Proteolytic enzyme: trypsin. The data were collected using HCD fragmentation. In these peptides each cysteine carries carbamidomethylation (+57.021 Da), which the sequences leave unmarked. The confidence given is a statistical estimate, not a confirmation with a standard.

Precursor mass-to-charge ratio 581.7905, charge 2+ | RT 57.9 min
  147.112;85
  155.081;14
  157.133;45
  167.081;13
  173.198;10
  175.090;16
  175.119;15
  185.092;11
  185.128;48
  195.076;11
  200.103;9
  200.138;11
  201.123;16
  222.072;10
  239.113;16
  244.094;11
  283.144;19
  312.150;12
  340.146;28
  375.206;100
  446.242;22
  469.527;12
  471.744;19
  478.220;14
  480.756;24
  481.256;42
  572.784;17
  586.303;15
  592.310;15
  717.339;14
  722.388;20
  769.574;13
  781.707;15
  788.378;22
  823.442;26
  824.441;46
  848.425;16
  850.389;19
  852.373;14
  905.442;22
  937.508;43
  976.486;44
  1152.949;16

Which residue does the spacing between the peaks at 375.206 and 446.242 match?
The gap amounts to 71.036; the matching residue is alanine (A) at residue mass 71.037.

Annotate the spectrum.
147.112 is y1, 157.133 is int. LA-CO, 175.090 is a2, 185.128 is int. LA, 239.113 is int. HT, 312.150 is a3, 340.146 is b3, 375.206 is y3, 446.242 is y4, 471.744 is y8-H2O(2+), 480.756 is y8(2+), 572.784 is precursor-H2O(2+), 717.339 is b6, 722.388 is y6, 788.378 is b7, 823.442 is y7

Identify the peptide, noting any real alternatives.
AMHTYLAPMK 99%

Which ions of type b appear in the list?
b3, b6 and b7.

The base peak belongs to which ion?
The peak at m/z 375.206 belongs to y3, i.e. the last 3 residues (PMK), charge 1+.

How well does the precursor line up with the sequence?
Against the calculated m/z of 581.7910, the error is -0.9 ppm.

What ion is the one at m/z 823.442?
m/z 823.442 is y7: the last 7 residues (TYLAPMK), charge 1+.